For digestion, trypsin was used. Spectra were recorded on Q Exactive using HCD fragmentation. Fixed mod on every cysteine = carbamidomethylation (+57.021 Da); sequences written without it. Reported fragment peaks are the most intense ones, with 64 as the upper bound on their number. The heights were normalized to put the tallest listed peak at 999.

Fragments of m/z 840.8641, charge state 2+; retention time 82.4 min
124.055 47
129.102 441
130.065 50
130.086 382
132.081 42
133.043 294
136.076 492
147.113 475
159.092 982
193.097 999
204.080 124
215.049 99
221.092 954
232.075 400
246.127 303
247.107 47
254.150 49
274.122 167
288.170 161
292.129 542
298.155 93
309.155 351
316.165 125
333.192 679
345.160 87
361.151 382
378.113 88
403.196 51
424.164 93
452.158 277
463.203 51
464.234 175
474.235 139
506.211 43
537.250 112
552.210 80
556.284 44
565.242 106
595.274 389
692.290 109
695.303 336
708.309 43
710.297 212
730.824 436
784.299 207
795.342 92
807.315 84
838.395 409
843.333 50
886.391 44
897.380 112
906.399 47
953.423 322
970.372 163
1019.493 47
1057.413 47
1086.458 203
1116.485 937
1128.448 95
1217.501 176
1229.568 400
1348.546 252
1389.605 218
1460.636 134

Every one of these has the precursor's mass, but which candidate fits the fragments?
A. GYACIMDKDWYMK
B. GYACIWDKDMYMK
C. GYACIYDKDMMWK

Candidate C, GYACIYDKDMMWK. b and y ions matched to peaks: 11 for A, 11 for B and 21 for C.

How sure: 0.99
Ion assignments: 147.11 = y1 | 333.19 = y2 | 464.23 = y3 | 595.27 = y4 | 710.30 = y5 | 838.40 = y6 | 953.42 = y7 | 1116.49 = y8 | 1229.57 = y9 | 1389.61 = y10 | 695.30 = y10^2+ | 1460.64 = y11 | 730.82 = y11^2+ | 221.09 = b2 | 292.13 = b3 | 452.16 = b4 | 565.24 = b5 | 843.33 = b7 | 1086.46 = b9 | 1217.50 = b10 | 1348.55 = b11 | 129.10 = y1-H2O | 130.09 = y1-NH3 | 316.17 = y2-NH3 | 692.29 = y5-H2O | 274.12 = b3-H2O | 193.10 = a2 | 424.16 = a4 | 537.25 = a5 | 204.08 = AC-CO internal | 232.08 = AC internal | 345.16 = ACI internal | 378.11 = DMM internal | 506.21 = KDMM internal | 552.21 = CIYD internal | 133.04 = imm. C(cam) | 136.08 = imm. Y | 159.09 = imm. W